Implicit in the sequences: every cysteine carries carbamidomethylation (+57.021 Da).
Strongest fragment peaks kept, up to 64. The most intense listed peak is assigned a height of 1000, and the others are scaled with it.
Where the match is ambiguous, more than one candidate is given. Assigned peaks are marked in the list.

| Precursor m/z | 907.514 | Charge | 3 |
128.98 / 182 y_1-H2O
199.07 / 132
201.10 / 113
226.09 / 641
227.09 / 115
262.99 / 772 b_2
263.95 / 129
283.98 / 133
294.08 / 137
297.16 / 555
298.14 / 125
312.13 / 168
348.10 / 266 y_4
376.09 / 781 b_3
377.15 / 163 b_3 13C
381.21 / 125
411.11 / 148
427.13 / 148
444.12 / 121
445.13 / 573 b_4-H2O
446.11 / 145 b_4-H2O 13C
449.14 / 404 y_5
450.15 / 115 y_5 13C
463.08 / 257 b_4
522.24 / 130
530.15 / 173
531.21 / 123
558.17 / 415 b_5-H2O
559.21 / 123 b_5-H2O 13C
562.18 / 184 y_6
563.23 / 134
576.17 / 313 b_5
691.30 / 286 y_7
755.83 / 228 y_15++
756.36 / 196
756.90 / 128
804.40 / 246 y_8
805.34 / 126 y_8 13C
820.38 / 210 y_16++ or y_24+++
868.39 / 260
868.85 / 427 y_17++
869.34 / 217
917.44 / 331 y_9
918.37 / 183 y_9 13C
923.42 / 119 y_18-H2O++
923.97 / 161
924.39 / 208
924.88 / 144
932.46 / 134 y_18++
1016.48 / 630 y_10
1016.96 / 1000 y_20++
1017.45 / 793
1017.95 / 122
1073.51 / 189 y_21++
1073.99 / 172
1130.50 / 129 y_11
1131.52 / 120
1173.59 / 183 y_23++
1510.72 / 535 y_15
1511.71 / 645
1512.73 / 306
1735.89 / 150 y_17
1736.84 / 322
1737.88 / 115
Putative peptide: M[+15.9949]DLSLIPAQPKPGLINVLIEITGGSK
Conf.: very high, 99%
Alternatives: none
Modifications: oxidation on M1
Monoisotopic mass: 2719.5194 Da
Bond coverage: 16 of 25
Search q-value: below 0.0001
Taxon: Trichodesmium erythraeum
Measured neutral mass: 2719.520 Da

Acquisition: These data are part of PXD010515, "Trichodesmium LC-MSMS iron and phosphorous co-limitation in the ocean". This one is from Trichodesmium erythraeum IMS101. The sample: strain: IMS101. Enzymatic digestion was performed using trypsin. MS/MS acquired on Orbitrap Fusion. MS2 resolution: low (0.5 m/z tolerance).